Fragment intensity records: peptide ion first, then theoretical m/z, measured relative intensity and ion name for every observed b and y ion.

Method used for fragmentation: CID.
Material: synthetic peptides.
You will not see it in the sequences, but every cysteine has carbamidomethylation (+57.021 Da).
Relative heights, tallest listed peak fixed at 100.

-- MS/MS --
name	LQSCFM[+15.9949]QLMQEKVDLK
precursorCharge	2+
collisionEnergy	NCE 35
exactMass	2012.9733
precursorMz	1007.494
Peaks
- 329.182 | 2 <b3>
- 375.224 | 9 <y3>
- 474.292 | 10 <y4>
- 489.213 | 3 <b4>
- 552.310 | 4 <y9^2+>
- 602.387 | 13 <y5>
- 616.339 | 4 <y10^2+>
- 636.281 | 9 <b5>
- 689.857 | 14 <y11^2+>
- 731.430 | 18 <y6>
- 763.391 | 13 <y12^2+>
- 783.316 | 7 <b6>
- 820.386 | 12 <b13^2+>
- 843.407 | 21 <y13^2+>
- 859.488 | 18 <y7>
- 877.899 | 40 <b14^2+>
- 886.923 | 63 <y14^2+>
- 911.375 | 9 <b7>
- 934.441 | 23 <b15^2+>
- 990.529 | 100 <y8>
- 1024.459 | 2 <b8>
- 1103.613 | 4 <y9>
- 1155.500 | 11 <b9>
- 1231.672 | 9 <y10>
- 1283.558 | 12 <b10>
- 1378.707 | 20 <y11>
- 1412.601 | 13 <b11>
- 1525.775 | 10 <y12>
- 1540.696 | 13 <b12>
- 1639.764 | 12 <b13>
- 1685.806 | 3 <y13>
- 1754.791 | 75 <b14>
- 1772.838 | 12 <y14>
- 1867.875 | 7 <b15>
- 1900.897 | 1 <y15>

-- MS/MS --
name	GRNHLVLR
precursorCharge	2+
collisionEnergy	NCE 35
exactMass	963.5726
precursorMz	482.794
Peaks
- 175.119 | 17 <y1>
- 214.130 | 4 <b2>
- 233.119 | 2 <b4^2+>
- 288.203 | 6 <y2>
- 289.662 | 6 <b5^2+>
- 319.211 | 3 <y5^2+>
- 328.173 | 11 <b3>
- 339.196 | 9 <b6^2+>
- 376.232 | 5 <y6^2+>
- 387.271 | 30 <y3>
- 395.738 | 10 <b7^2+>
- 454.283 | 100 <y7^2+>
- 465.232 | 99 <b4>
- 500.355 | 10 <y4>
- 578.316 | 6 <b5>
- 637.414 | 10 <y5>
- 677.384 | 12 <b6>
- 751.457 | 13 <y6>
- 790.468 | 24 <b7>
- 907.558 | 1 <y7>

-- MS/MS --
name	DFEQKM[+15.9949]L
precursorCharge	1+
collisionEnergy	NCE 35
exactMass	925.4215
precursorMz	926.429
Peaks
- 263.103 | 2 <b2>
- 279.137 | 1 <y2>
- 392.145 | 11 <b3>
- 407.232 | 15 <y3>
- 520.204 | 46 <b4>
- 535.291 | 15 <y4>
- 648.299 | 34 <b5>
- 664.333 | 14 <y5>
- 795.334 | 100 <b6>
- 811.402 | 80 <y6>

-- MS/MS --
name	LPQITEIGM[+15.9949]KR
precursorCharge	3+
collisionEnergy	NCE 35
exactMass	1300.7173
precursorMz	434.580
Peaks
- 152.111 | 1 <y2^2+>
- 175.119 | 1 <y1>
- 211.144 | 6 <b2>
- 225.628 | 1 <y3^2+>
- 254.139 | 2 <y4^2+>
- 303.214 | 1 <y2>
- 310.681 | 46 <y5^2+>
- 339.203 | 3 <b3>
- 375.202 | 1 <y6^2+>
- 425.726 | 8 <y7^2+>
- 450.249 | 2 <y3>
- 452.287 | 1 <b4>
- 482.268 | 20 <y8^2+>
- 507.271 | 5 <y4>
- 546.298 | 58 <y9^2+>
- 553.334 | 1 <b5>
- 564.310 | 1 <b10^2+>
- 594.824 | 100 <y10^2+>
- 620.355 | 1 <y5>
- 682.377 | 10 <b6>
- 749.397 | 1 <y6>
- 795.461 | 1 <b7>
- 850.445 | 1 <y7>
- 852.483 | 1 <b8>
- 963.529 | 1 <y8>
- 999.518 | 1 <b9>
- 1091.588 | 1 <y9>

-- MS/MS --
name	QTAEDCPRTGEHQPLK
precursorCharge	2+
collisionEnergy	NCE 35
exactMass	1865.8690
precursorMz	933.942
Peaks
- 301.151 | 3 <b3>
- 357.250 | 19 <y3>
- 430.193 | 37 <b4>
- 455.243 | 18 <y8^2+>
- 479.706 | 11 <b8^2+>
- 485.308 | 24 <y4>
- 530.230 | 25 <b9^2+>
- 533.294 | 100 <y9^2+>
- 545.220 | 72 <b5>
- 622.367 | 39 <y5>
- 623.262 | 33 <b11^2+>
- 691.791 | 96 <b12^2+>
- 705.251 | 80 <b6>
- 719.349 | 13 <y12^2+>
- 751.410 | 12 <y6>
- 783.870 | 55 <y13^2+>
- 802.304 | 82 <b7>
- 804.347 | 57 <b14^2+>
- 808.431 | 27 <y7>
- 819.389 | 66 <y14^2+>
- 1059.452 | 11 <b9>
- 1065.580 | 6 <y9>
- 1162.633 | 23 <y10>
- 1322.663 | 13 <y11>
- 1382.575 | 13 <b12>
- 1566.733 | 4 <y13>
- 1720.771 | 71 <b15>
- 1738.818 | 18 <y15>

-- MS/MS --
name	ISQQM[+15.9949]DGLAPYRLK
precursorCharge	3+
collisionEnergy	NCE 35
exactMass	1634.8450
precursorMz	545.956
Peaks
- 201.123 | 5 <b2>
- 260.197 | 2 <y2>
- 290.184 | 1 <y4^2+>
- 329.182 | 1 <b3>
- 338.711 | 18 <y5^2+>
- 374.229 | 12 <y6^2+>
- 416.298 | 3 <y3>
- 430.771 | 3 <y7^2+>
- 457.241 | 3 <b4>
- 459.282 | 12 <y8^2+>
- 516.795 | 4 <y9^2+>
- 579.361 | 3 <y4>
- 590.313 | 10 <y10^2+>
- 604.276 | 2 <b5>
- 654.342 | 29 <y11^2+>
- 676.414 | 30 <y5>
- 688.835 | 2 <b12^2+>
- 718.372 | 57 <y12^2+>
- 719.303 | 14 <b6>
- 745.377 | 5 <b13^2+>
- 747.451 | 6 <y6>
- 761.888 | 100 <y13^2+>
- 776.324 | 9 <b7>
- 860.535 | 1 <y7>
- 889.408 | 7 <b8>
- 917.557 | 2 <y8>
- 960.445 | 3 <b9>
- 1032.584 | 1 <y9>

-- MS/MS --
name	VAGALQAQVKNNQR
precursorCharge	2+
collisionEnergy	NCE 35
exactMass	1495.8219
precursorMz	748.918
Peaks
- 228.134 | 1 <b3>
- 299.171 | 2 <b4>
- 303.178 | 1 <y2>
- 412.255 | 3 <b5>
- 417.220 | 2 <y3>
- 443.746 | 1 <y7^2+>
- 479.265 | 1 <y8^2+>
- 531.263 | 10 <y4>
- 540.314 | 3 <b6>
- 543.294 | 1 <y9^2+>
- 597.833 | 1 <b12^2+>
- 599.836 | 6 <y10^2+>
- 611.351 | 5 <b7>
- 635.355 | 4 <y11^2+>
- 659.358 | 15 <y5>
- 661.862 | 2 <b13^2+>
- 663.865 | 10 <y12^2+>
- 699.384 | 4 <y13^2+>
- 739.410 | 100 <b8>
- 758.427 | 7 <y6>
- 838.478 | 4 <b9>
- 886.485 | 7 <y7>
- 957.522 | 13 <y8>
- 966.573 | 7 <b10>
- 1080.616 | 2 <b11>
- 1085.581 | 9 <y9>
- 1194.659 | 2 <b12>
- 1198.665 | 3 <y10>
- 1269.702 | 1 <y11>
- 1322.718 | 3 <b13>
- 1326.724 | 1 <y12>

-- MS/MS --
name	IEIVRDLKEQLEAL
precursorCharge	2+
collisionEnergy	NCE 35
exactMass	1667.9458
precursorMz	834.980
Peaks
- 243.134 | 10 <b2>
- 332.182 | 2 <y3>
- 356.218 | 9 <b3>
- 420.253 | 1 <b7^2+>
- 445.266 | 4 <y4>
- 455.286 | 4 <b4>
- 472.277 | 1 <y8^2+>
- 484.300 | 5 <b8^2+>
- 548.822 | 8 <b9^2+>
- 573.324 | 8 <y5>
- 607.841 | 1 <y10^2+>
- 611.388 | 33 <b5>
- 612.851 | 26 <b10^2+>
- 657.375 | 7 <y11^2+>
- 669.393 | 29 <b11^2+>
- 702.367 | 10 <y6>
- 713.917 | 33 <y12^2+>
- 726.414 | 83 <b6>
- 733.914 | 64 <b12^2+>
- 769.433 | 100 <b13^2+>
- 778.438 | 37 <y13^2+>
- 830.462 | 1 <y7>
- 839.499 | 89 <b7>
- 943.546 | 29 <y8>
- 967.594 | 95 <b8>
- 1058.573 | 7 <y9>
- 1096.636 | 47 <b9>
- 1214.674 | 7 <y10>
- 1224.695 | 39 <b10>
- 1313.742 | 4 <y11>
- 1337.779 | 14 <b11>
- 1426.826 | 3 <y12>
- 1466.821 | 1 <b12>
- 1537.858 | 1 <b13>
- 1555.869 | 1 <y13>

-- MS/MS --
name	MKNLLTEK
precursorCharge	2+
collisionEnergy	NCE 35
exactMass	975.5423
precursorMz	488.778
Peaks
- 147.113 | 2 <y1>
- 244.138 | 1 <b4^2+>
- 260.143 | 16 <b2>
- 276.155 | 3 <y2>
- 351.204 | 1 <b6^2+>
- 359.211 | 2 <y6^2+>
- 374.186 | 6 <b3>
- 377.203 | 16 <y3>
- 415.726 | 1 <b7^2+>
- 423.258 | 17 <y7^2+>
- 600.354 | 7 <b5>
- 603.371 | 15 <y5>
- 701.401 | 4 <b6>
- 717.414 | 100 <y6>
- 830.444 | 6 <b7>
- 845.509 | 13 <y7>

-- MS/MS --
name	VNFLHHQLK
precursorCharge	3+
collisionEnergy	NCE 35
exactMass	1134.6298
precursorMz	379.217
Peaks
- 147.113 | 7 <y1>
- 214.119 | 8 <b2>
- 260.197 | 5 <y2>
- 263.161 | 4 <y4^2+>
- 306.169 | 5 <b5^2+>
- 331.690 | 8 <y5^2+>
- 361.187 | 28 <b3>
- 388.232 | 7 <y6^2+>
- 388.255 | 7 <y3>
- 461.767 | 100 <y7^2+>
- 474.271 | 4 <b4>
- 495.269 | 5 <b8^2+>
- 518.788 | 59 <y8^2+>
- 525.314 | 8 <y4>
- 611.330 | 5 <b5>
- 662.373 | 1 <y5>
- 748.389 | 1 <b6>
- 775.457 | 1 <y6>
- 876.448 | 1 <b7>

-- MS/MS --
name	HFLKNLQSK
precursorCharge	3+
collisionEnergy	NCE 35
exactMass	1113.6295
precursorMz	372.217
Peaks
- 143.071 | 2 <b2^2+>
- 147.113 | 13 <y1>
- 234.145 | 16 <y2>
- 238.147 | 4 <y4^2+>
- 263.660 | 14 <b4^2+>
- 285.135 | 48 <b2>
- 295.169 | 16 <y5^2+>
- 320.682 | 15 <b5^2+>
- 359.216 | 15 <y6^2+>
- 362.203 | 53 <y3>
- 377.224 | 3 <b6^2+>
- 398.219 | 36 <b3>
- 415.758 | 40 <y7^2+>
- 441.253 | 11 <b7^2+>
- 475.287 | 52 <y4>
- 489.293 | 100 <y8^2+>
- 526.314 | 28 <b4>
- 589.330 | 43 <y5>
- 640.357 | 2 <b5>
- 717.425 | 5 <y6>
- 753.441 | 1 <b6>
- 830.509 | 1 <y7>

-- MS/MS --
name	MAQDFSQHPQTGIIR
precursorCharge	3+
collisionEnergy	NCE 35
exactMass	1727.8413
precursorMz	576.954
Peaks
- 175.119 | 3 <y1>
- 201.147 | 1 <y3^2+>
- 203.085 | 4 <b2>
- 280.182 | 1 <y5^2+>
- 288.203 | 1 <y2>
- 331.143 | 4 <b3>
- 344.211 | 1 <y6^2+>
- 392.737 | 5 <y7^2+>
- 401.287 | 1 <y3>
- 446.170 | 7 <b4>
- 458.309 | 1 <y4>
- 461.267 | 8 <y8^2+>
- 473.198 | 1 <b8^2+>
- 521.724 | 1 <b9^2+>
- 525.296 | 5 <y9^2+>
- 559.356 | 13 <y5>
- 568.812 | 22 <y10^2+>
- 585.753 | 1 <b10^2+>
- 593.239 | 3 <b5>
- 642.346 | 19 <y11^2+>
- 664.788 | 1 <b12^2+>
- 680.271 | 1 <b6>
- 699.860 | 78 <y12^2+>
- 763.889 | 100 <y13^2+>
- 777.872 | 1 <b14^2+>
- 784.468 | 5 <y7>
- 799.408 | 45 <y14^2+>
- 808.329 | 5 <b7>
- 921.526 | 1 <y8>
- 945.388 | 1 <b8>
- 1042.441 | 1 <b9>
- 1271.547 | 1 <b11>
- 1283.686 | 1 <y11>
- 1441.653 | 1 <b13>

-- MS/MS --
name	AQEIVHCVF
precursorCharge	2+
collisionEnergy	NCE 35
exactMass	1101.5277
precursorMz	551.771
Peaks
- 166.086 | 20 <y1>
- 200.103 | 6 <b2>
- 265.155 | 3 <y2>
- 329.146 | 7 <b3>
- 331.160 | 2 <y5^2+>
- 339.682 | 1 <b6^2+>
- 425.185 | 7 <y3>
- 442.230 | 4 <b4>
- 452.223 | 2 <y7^2+>
- 469.232 | 100 <b8^2+>
- 516.253 | 6 <y8^2+>
- 541.298 | 8 <b5>
- 562.244 | 6 <y4>
- 661.313 | 8 <y5>
- 678.357 | 3 <b6>
- 774.397 | 10 <y6>
- 838.388 | 3 <b7>
- 903.439 | 17 <y7>
- 937.456 | 50 <b8>